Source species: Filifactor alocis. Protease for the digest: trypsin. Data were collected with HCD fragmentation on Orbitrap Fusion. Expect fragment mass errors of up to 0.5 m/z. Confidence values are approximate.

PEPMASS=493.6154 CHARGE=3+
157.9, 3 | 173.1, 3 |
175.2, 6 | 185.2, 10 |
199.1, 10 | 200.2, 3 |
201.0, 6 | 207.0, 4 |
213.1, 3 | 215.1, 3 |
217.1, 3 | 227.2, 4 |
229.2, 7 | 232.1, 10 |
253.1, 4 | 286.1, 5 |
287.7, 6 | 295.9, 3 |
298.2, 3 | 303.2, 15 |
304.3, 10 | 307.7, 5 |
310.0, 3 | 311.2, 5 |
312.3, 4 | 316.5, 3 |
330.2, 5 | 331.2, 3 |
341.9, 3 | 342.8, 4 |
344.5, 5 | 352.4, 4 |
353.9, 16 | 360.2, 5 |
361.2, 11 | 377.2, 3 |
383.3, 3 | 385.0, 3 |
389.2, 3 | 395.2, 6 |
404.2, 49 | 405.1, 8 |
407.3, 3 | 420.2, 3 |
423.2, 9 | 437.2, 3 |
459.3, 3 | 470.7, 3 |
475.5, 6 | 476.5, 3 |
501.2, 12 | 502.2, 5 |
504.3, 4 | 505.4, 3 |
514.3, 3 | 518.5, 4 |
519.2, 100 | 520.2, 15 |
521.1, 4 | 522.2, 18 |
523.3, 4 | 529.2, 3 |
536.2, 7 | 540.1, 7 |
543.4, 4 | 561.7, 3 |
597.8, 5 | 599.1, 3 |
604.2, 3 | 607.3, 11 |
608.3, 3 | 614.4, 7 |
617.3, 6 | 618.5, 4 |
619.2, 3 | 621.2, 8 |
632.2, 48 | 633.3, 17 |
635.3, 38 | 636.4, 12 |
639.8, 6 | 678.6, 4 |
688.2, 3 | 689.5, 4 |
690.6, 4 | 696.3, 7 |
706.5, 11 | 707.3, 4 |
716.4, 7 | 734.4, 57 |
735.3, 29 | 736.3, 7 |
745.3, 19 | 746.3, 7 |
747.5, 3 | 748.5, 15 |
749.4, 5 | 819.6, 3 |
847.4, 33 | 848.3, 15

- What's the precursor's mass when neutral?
  1477.824 Da; that is (m/z − 1.00728) times 3.

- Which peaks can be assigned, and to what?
  232.1 [y2+], 303.2 [y3+], 404.2 [y4+], 519.2 [y5+], 632.2 [y6+], 745.3 [y7+], 213.1 [b2+], 407.3 [b4+], 522.2 [b5+], 635.3 [b6+], 734.4 [b7+], 847.4 [b8+], 501.2 [y5-H2O+], 617.3 [b6-H2O+], 185.2 [a2+], 607.3 [a6+], 423.2 [y8++ or y12+++], 405.1 [y4+ iso1], 520.2 [y5+ iso1], 523.3 [b5+ iso1], 633.3 [y6+ iso1], 636.4 [b6+ iso1], 735.3 [b7+ iso1], 746.3 [y7+ iso1], 848.3 [b8+ iso1]

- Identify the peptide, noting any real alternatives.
  * VLGHDLVLIDTAGR (confidence 99%)

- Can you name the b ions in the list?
  b2, b4, b5, b6, b7 and b8.

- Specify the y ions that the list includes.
  y2, y3, y4, y5, y6 and y7.

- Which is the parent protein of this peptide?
  Signal recognition particle protein (ffh, D6GQ41), residues 181 to 194.